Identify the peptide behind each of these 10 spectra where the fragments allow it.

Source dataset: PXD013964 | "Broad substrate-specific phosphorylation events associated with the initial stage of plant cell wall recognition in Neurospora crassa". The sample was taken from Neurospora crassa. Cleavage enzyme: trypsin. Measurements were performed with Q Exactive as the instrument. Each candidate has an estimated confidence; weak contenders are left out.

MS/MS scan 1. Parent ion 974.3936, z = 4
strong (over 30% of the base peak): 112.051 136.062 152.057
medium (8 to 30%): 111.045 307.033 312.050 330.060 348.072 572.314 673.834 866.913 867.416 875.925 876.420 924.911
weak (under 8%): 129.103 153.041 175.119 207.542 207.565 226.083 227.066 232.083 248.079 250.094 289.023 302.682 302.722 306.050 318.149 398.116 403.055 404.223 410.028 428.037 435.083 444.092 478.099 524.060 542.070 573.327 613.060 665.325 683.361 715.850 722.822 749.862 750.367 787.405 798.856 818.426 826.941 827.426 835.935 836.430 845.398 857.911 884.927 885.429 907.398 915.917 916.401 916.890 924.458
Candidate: S[+79.9663]QFDFEPQGLEST[+79.9663]PPKFSST[+79.9663]PQS[+79.9663]QHSQPASAAR
Probability correct: 15%
Lower-ranked matches: S[+79.9663]QFDFEPQGLEST[+79.9663]PPKFS[+79.9663]STPQS[+79.9663]QHSQPASAAR - 10%; S[+79.9663]QFDFEPQGLES[+79.9663]T[+79.9663]PPKFSSTPQS[+79.9663]QHSQPASAAR - 5%; S[+79.9663]QFDFEPQGLES[+79.9663]TPPKFSST[+79.9663]PQS[+79.9663]QHSQPASAAR - 5%
Localization is not certain.
Fragment assignments (top candidate):
175.119	y1+
404.223	y4+
572.314	y6+
673.834	y13-H3PO4++
722.822	y13++
787.405	y8+
924.458	y9+
924.911	y17-H3PO4++

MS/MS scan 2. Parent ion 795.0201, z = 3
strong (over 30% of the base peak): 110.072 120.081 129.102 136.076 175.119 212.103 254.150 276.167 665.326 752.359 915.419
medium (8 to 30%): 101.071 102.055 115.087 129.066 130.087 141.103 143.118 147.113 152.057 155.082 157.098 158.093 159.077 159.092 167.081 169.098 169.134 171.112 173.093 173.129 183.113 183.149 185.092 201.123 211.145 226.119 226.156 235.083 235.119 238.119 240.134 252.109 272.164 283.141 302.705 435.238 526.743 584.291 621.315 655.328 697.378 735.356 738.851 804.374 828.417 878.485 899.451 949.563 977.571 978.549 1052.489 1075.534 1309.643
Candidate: ASLLS[+79.9663]PHDDVGSAHYSPYETR picked at isotope +1
Probability correct: 80%
Lower-ranked matches: ASLLSPHDDVGS[+79.9663]AHYSPYETR picked at isotope +1 - 10%
Localization is not certain.
Source protein: non-specific serine/threonine protein kinase (stk-45, Q7S9P0)
Fragment assignments (top candidate):
102.055	imm(E)
110.072	imm(H)
136.076	imm(Y)
158.093	y1-NH3+
159.077	b2+
175.119	y1+
254.150	b3-H2O+
272.164	b3+
276.167	y2+
526.743	y8++
665.326	y5+
752.359	y6+
915.419	y7+
1052.489	y8+

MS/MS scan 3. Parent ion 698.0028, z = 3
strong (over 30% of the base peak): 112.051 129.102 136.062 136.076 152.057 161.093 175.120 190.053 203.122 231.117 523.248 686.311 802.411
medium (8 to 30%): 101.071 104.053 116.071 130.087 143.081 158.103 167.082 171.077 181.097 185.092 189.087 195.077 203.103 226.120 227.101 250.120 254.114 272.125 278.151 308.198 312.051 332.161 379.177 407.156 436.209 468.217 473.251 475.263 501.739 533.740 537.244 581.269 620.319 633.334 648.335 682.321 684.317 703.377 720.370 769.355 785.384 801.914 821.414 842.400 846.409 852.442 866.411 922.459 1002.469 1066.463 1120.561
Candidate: TSTTGVSRT[+79.9663]PTTTSSAASAAR picked at isotope +1
Probability correct: 65%
Lower-ranked matches: TSTTGVS[+79.9663]RTPTTTSSAASAAR picked at isotope +1 - 20%
Localization is not certain.
Source protein: ELK domain-containing protein (NCU04826, Q7S6K9)
Fragment assignments (top candidate):
161.093	a2+
171.077	b2-H2O+
175.120	y1+
189.087	b2+
272.125	b3-H2O+
475.263	y5+
633.334	y7+
686.311	b13++
720.370	y8+
801.914	y17-H3PO4++
802.411	y17-H3PO4++ iso1
821.414	y9+
842.400	y17-NH3++
852.442	y18-H3PO4++
922.459	y10+
1120.561	y12+

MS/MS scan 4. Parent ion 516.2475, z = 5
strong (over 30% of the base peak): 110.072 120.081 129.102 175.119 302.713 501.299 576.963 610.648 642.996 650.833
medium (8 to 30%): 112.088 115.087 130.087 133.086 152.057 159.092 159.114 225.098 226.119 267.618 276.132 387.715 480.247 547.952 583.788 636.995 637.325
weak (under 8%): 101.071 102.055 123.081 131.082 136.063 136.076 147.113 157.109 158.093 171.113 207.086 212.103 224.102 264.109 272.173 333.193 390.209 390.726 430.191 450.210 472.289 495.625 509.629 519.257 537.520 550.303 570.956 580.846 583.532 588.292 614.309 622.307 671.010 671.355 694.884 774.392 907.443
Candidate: KDSHT[+79.9663]PTSANRPGLGSDRVEQSR picked at isotope +2
Probability correct: 55%
Lower-ranked matches: KDS[+79.9663]HTPTSANRPGLGSDRVEQSR picked at isotope +2 - 25%
Localization is not certain.
Source protein: PWI domain-containing protein (NCU06959, Q7SAJ0)
Fragment assignments (top candidate):
101.071	imm(Q)
102.055	imm(E)
110.072	imm(H)
112.088	imm(R-NH3)
157.109	y1-H2O+
158.093	y1-NH3+
175.119	y1+
226.119	b2-H2O+
276.132	b5-H3PO4++
387.715	y6++
390.209	y3+
450.210	b4-H2O+
519.257	y4+
547.952	y15+++
576.963	y16+++
610.648	y17+++
642.996	y18+++
650.833	y12++

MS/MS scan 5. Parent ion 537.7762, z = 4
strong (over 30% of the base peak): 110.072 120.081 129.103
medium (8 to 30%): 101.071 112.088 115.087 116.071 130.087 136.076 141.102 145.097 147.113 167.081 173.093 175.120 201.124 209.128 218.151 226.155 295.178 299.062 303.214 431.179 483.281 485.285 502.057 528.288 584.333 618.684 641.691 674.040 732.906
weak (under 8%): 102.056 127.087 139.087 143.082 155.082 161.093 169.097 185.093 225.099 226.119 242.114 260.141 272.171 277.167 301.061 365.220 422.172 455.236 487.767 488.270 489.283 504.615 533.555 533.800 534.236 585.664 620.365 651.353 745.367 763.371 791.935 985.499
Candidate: TAS[+79.9663]PKPGTTIKVDDKYFAK picked at isotope +1
Probability correct: 85%
Lower-ranked matches: none found
Modified residues: phosphorylation on S3
Share of listed intensity explained: 36%
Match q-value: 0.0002
Source protein: Zinc finger protein gcs1 (NCU07734, Q7S8Q7)
Order not shown by the fragments: T1-A2, S3-K5, P6-K11, V12-K15
Fragment assignments:
120.081	imm(F)
129.103	y1-H2O+
130.087	y1-NH3+
136.076	imm(Y)
145.097	a2+
147.113	y1+
155.082	b2-H2O+
173.093	b2+
201.124	y2-NH3+
218.151	y2+
242.114	b3-H3PO4+
365.220	y3+
528.288	y4+
791.935	y14++
985.499	y8+

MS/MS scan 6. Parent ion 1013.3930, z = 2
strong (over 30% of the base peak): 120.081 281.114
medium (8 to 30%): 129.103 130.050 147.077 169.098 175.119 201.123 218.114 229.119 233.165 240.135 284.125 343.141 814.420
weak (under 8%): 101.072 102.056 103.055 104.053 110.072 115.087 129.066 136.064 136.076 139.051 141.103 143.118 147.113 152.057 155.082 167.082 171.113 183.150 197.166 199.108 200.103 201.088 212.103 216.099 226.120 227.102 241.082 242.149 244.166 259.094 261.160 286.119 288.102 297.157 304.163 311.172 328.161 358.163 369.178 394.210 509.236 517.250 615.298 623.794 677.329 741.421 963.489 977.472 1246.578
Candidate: S[+79.9663]MSMDFPGDGKDLMEER picked at isotope +1
Probability correct: 70%
Lower-ranked matches: SMS[+79.9663]MDFPGDGKDLMEER picked at isotope +1 - 10%
Localization is not certain.
Fragment assignments (top candidate):
102.056	imm(E)
104.053	imm(M)
120.081	imm(F)
175.119	y1+
288.102	b3-H3PO4+
304.163	y2+
623.794	y11++
677.329	y5+
977.472	y8+
1246.578	y11+

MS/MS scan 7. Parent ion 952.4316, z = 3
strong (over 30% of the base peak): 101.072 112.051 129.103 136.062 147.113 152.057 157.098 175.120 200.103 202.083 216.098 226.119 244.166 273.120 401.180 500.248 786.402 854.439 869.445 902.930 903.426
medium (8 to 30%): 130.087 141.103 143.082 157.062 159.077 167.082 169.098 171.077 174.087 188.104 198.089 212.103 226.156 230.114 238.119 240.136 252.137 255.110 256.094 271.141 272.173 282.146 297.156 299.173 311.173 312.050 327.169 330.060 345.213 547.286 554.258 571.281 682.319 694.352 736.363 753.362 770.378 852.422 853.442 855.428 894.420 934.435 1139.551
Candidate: NSAQVAQAVSNASAAQTNSST[+79.9663]PTQDTPK picked at isotope +1
Probability correct: 40%
Lower-ranked matches: NSAQVAQAVSNASAAQTNSS[+79.9663]TPTQDTPK picked at isotope +1 - 20%; NSAQVAQAVSNASAAQTNS[+79.9663]STPTQDTPK picked at isotope +1 - 15%; NSAQVAQAVSNASAAQT[+79.9663]NSSTPTQDTPK picked at isotope +1 - 10%
Localization is not certain.
Source protein: SNF2-family ATP dependent chromatin remodeling factor snf21 (crf3-1, Q7RYI6)
Fragment assignments (top candidate):
101.072	imm(Q)
129.103	y1-H2O+
130.087	y1-NH3+
147.113	y1+
174.087	a2+
202.083	b2+
212.103	int(ASA-H2O)
226.156	y2-H2O+
230.114	int(ASA)
244.166	y2+
255.110	b3-H2O+
256.094	b3-NH3+
271.141	int(AQA)
273.120	b3+
299.173	int(AQV)
327.169	int(PTQ)
345.213	y3+
401.180	b4+
500.248	b5+
554.258	b6-NH3+
571.281	b6+
682.319	b7-NH3+
753.362	b8-NH3+
770.378	b8+
786.402	y7+
852.422	b9-NH3+
869.445	b9+

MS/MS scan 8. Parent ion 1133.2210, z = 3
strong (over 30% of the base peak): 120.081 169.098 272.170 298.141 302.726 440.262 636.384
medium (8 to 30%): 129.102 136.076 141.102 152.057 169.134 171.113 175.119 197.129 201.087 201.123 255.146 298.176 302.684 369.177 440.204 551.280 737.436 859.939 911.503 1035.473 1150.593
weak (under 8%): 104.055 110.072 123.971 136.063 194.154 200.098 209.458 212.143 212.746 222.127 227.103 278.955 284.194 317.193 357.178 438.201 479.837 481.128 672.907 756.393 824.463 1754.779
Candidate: GIITDDAFDSITSLLPAEASLSS[+79.9663]TSSTPVPAPR picked at isotope +1
Probability correct: 25%
Lower-ranked matches: GIITDDAFDSITSLLPAEASLSST[+79.9663]SSTPVPAPR picked at isotope +1 - 25%; GIITDDAFDSITSLLPAEASLS[+79.9663]STSSTPVPAPR picked at isotope +1 - 20%; GIITDDAFDSITSLLPAEAS[+79.9663]LSSTSSTPVPAPR picked at isotope +1 - 10%
Localization is not certain.
Fragment assignments (top candidate):
120.081	imm(F)
141.102	int(PA-CO)
169.098	int(PA)
169.134	int(PV-CO)
171.113	b2+
175.119	y1+
197.129	int(PV)
201.087	int(AE)
201.123	int(SI)
255.146	y2-NH3+
272.170	y2+
284.194	b3+
298.141	int(PAE)
298.176	int(TPV)
369.177	int(PAEA)
440.262	y4+
636.384	y6+
737.436	y7+
824.463	y8+
911.503	y9+
1035.473	b10+

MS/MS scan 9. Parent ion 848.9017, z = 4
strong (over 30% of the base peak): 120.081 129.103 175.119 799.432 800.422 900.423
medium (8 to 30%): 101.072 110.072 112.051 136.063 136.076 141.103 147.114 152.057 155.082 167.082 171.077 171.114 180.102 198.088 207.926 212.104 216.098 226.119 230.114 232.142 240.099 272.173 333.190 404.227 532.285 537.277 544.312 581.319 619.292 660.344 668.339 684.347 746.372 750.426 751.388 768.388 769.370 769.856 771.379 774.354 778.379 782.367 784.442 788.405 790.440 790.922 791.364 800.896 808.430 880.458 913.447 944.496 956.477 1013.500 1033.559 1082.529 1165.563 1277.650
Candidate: GNNGLTAAAS[+79.9663]PTTQSTQQFSAYGLGVQQQATGR picked at isotope +2
Probability correct: 40%
Lower-ranked matches: GNNGLTAAASPTTQSTQQFSAY[+79.9663]GLGVQQQATGR picked at isotope +2 - 15%; GNNGLT[+79.9663]AAASPTTQSTQQFSAYGLGVQQQATGR picked at isotope +2 - 15%
Localization is not certain.
Fragment assignments (top candidate):
101.072	imm(Q)
120.081	imm(F)
136.076	imm(Y)
175.119	y1+
212.104	int(ATG-H2O)
230.114	int(ATG)
232.142	y2+
333.190	y3+
404.227	y4+
532.285	y5+
660.344	y6+
771.379	y7-NH3+
788.405	y7+
944.496	y9+
1277.650	y12+

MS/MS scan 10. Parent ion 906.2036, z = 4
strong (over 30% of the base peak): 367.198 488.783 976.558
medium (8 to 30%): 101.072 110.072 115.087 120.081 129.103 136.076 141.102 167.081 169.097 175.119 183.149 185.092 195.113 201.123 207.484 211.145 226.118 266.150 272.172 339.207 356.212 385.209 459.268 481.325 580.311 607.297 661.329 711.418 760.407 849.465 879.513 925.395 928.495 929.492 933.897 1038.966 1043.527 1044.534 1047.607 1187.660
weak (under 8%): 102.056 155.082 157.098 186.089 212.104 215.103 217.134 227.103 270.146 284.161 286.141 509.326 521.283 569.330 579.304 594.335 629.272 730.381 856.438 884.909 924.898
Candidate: ESGHFAPRYS[+79.9663]PTQQAEPIPSVTLAPPAPIQPTR picked at isotope +1
Probability correct: 65%
Lower-ranked matches: ESGHFAPRY[+79.9663]SPTQQAEPIPSVTLAPPAPIQPTR picked at isotope +1 - 15%; ESGHFAPRYSPT[+79.9663]QQAEPIPSVTLAPPAPIQPTR picked at isotope +1 - 5%
Localization is not certain.
Source protein: Nrm1 (NCU04927, Q7S3U0)
Fragment assignments (top candidate):
101.072	imm(Q)
102.056	a1+
110.072	imm(H)
120.081	imm(F)
136.076	imm(Y)
141.102	int(AP-CO)
157.098	int(PS-CO)
167.081	int(PS-H2O)
169.097	int(AP)
175.119	y1+
183.149	int(PI-CO)
185.092	int(PS)
195.113	int(PP)
201.123	int(VT)
211.145	int(PI)
226.118	int(QP)
227.103	int(EP)
266.150	int(APP)
284.161	int(PSV)
356.212	y6++
385.209	int(PSVT)
488.783	y9++
569.330	int(PSVTLA)
629.272	b6+
711.418	y6+
879.513	y8+
884.909	b16-H3PO4++
924.898	b16-H2O++
925.395	b16-NH3++
933.897	b16++
976.558	y9+
1038.966	b18++
1047.607	y10+